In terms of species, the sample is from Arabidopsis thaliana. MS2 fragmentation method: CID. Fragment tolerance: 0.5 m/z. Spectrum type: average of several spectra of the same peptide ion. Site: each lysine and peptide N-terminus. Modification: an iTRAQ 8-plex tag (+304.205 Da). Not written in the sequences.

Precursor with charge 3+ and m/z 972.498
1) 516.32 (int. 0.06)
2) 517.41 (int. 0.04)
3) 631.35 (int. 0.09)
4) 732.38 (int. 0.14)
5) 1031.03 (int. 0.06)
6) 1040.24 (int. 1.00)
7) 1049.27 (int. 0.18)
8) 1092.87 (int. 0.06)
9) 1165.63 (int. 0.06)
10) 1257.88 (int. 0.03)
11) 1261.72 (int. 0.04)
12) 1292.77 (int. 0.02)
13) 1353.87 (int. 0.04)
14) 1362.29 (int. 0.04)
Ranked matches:
1. LVNDTLATEESFNGSTLSTDDLLR	0.60
Identified fragments:
ion	m/z
y4	516.32
y5	631.35
y6	732.38
b17-18^2	1040.24
b17^2	1049.27
b18^2	1092.87
b9	1261.72
b23-18^2	1362.29